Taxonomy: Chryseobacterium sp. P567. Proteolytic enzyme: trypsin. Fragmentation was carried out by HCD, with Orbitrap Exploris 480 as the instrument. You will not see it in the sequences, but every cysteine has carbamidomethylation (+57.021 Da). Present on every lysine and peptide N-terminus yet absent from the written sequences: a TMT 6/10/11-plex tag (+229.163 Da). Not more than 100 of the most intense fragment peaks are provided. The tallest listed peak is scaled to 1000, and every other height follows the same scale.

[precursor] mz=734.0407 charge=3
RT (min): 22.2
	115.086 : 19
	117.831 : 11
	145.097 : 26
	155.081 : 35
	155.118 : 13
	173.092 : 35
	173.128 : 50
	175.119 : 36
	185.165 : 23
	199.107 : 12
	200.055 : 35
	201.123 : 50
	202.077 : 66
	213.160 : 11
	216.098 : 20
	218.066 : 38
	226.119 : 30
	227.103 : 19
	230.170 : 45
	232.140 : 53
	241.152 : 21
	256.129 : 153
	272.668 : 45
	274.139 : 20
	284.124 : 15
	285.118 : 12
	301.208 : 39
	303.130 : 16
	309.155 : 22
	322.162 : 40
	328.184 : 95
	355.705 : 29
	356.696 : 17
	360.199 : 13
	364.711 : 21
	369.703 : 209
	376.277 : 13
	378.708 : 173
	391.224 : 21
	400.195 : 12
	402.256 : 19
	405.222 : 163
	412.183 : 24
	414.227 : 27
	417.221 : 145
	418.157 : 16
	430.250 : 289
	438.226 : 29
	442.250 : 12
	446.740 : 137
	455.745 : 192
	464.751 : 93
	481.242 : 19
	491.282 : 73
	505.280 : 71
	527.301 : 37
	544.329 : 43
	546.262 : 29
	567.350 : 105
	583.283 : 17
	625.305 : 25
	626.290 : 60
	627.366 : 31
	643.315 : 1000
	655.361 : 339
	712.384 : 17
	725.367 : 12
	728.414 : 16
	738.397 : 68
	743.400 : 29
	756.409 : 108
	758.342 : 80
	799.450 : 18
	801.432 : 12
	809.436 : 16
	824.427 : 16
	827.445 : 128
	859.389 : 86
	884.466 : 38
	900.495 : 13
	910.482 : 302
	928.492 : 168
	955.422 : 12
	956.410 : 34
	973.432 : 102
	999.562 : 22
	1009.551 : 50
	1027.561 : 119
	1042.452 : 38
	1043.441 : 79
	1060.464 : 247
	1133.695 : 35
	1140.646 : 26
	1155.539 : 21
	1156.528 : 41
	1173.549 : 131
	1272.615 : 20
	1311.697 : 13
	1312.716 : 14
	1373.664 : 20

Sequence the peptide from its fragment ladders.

The neutral mass of the precursor (m/z 734.0407, 3+) is 2199.100 Da.

For the y series, read from the C-terminus and start from water plus a proton (19.018):
y1 175.119: +156.101 = R
y2 232.140: +57.021 = G
y3 360.199: +128.059 = Q
y4 417.221: +57.022 = G
y5 546.262: +129.041 = E
y6 643.315: +97.053 = P
y7 758.342: +115.027 = D
y8 859.389: +101.047 = T
y9 973.432: +114.043 = N
y10 1060.464: +87.032 = S
y11 1173.549: +113.085 = L/I
y12 1272.615: +99.066 = V
y13 1373.664: +101.049 = T
The last y ion falls 826.44 short of MH+, which corresponds to residues left unassigned

b ions, from the N-terminus, starting at a proton (1.007):
b1 301.208: +300.201 = A with the terminal +229.16
b2 430.250: +129.042 = E
b3 527.301: +97.051 = P
b4 655.361: +128.060 = Q
b5 756.409: +101.048 = T
b6 827.445: +71.036 = A
b7 928.492: +101.047 = T
b8 1027.561: +99.069 = V
b9 1140.646: +113.085 = L/I

For the matched peptide, AEPQTATVISNTDPEGQGR, the calculated mass is 2199.097 Da. Note that the steps do not separate L from I.

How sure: 99%
Assignments: 145.097 [TA-CO internal], 155.081 [TA-H2O internal], 173.092 [TA internal], 173.128 [TV-CO internal], 175.119 [y1], 185.165 [VI-CO internal], 199.107 [EP-CO internal], 201.123 [TV internal], 213.160 [VI internal], 216.098 [NT internal], 226.119 [PQ internal], 227.103 [EP internal], 230.170 [cleaved tag], 232.140 [y2], 256.129 [TAT-H2O internal], 274.139 [TAT internal], 284.124 [PEG internal], 285.118 [SNT-H2O internal], 301.208 [b1], 303.130 [SNT internal], 322.162 [y6²⁺], 360.199 [y3], 400.195 [y4-NH3], 402.256 [a2], 412.183 [PEGQ internal], 417.221 [y4], 418.157 [SNTD internal], 430.250 [b2], 527.301 [b3], 546.262 [y5], 625.305 [y6-H2O], 626.290 [y6-NH3], 627.366 [a4], 643.315 [y6], 655.361 [b4], 728.414 [a5], 738.397 [b5-H2O], 756.409 [b5], 758.342 [y7], 799.450 [a6], 809.436 [b6-H2O], 827.445 [b6], 859.389 [y8], 900.495 [a7], 910.482 [b7-H2O], 928.492 [b7], 955.422 [y9-H2O], 956.410 [y9-NH3], 973.432 [y9], 999.562 [a8], 1009.551 [b8-H2O], 1027.561 [b8], 1042.452 [y10-H2O], 1043.441 [y10-NH3], 1060.464 [y10], 1140.646 [b9], 1155.539 [y11-H2O], 1156.528 [y11-NH3], 1173.549 [y11], 1272.615 [y12], 1373.664 [y13]